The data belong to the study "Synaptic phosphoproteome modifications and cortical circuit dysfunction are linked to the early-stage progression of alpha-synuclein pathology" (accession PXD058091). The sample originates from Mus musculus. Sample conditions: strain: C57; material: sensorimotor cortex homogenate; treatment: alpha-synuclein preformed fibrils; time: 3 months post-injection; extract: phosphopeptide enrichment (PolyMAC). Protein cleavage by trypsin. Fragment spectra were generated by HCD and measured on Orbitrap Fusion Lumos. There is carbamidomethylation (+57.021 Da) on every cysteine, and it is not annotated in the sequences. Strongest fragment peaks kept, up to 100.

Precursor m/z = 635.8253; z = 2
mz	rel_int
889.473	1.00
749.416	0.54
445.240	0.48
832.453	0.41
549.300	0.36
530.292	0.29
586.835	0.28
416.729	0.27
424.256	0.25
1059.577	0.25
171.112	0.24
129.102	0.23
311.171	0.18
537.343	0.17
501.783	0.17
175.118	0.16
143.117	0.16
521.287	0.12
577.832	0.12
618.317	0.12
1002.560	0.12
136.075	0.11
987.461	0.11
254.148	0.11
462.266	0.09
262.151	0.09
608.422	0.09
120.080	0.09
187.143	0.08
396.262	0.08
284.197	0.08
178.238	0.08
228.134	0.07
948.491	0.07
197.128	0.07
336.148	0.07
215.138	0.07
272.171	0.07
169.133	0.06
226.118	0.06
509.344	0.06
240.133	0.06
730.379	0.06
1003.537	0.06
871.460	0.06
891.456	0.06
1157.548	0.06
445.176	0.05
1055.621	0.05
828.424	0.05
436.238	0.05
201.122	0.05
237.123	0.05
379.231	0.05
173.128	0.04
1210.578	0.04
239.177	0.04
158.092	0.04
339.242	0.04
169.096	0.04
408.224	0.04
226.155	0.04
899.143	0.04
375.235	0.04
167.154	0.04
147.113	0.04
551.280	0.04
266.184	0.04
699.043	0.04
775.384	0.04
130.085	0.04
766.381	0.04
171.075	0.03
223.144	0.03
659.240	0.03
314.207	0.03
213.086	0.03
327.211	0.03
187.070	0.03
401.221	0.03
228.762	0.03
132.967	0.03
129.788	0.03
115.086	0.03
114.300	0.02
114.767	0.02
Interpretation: LGLGT(+79.97)LSSSLSR
Estimated probability: 0.99
Modifications: phosphorylation on T5
Theoretical neutral mass: 1269.6330 Da
Error: +2.4 ppm
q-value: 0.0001
Protein match: Myotubularin-related protein 5 (Sbf1, Q6ZPE2)
Residues: 1133-1144
Organism: Mus musculus
Order not shown by the fragments: G4-T5, L6-S7
Fragment annotation: 143.117 -> a2, 158.092 -> y1-17, 171.112 -> b2, 173.128 -> internal-LS-28, 175.118 -> y1, 201.122 -> internal-LS, 228.134 -> internal-GLG, 262.151 -> y2, 266.184 -> b3-18, 284.197 -> b3, 375.235 -> y3, 416.729 -> y8-98^2+, 424.256 -> b5-98, 445.240 -> y4-17, 462.266 -> y4, 501.783 -> y10-98^2+, 530.292 -> y11-98^2+, 537.343 -> b6-98, 549.300 -> y5, 586.835 -> prec-98^2+, 618.317 -> y6-18, 749.416 -> y7, 832.453 -> y8-98, 889.473 -> y9-98, 987.461 -> y9, 1002.560 -> y10-98, 1059.577 -> y11-98, 1157.548 -> y11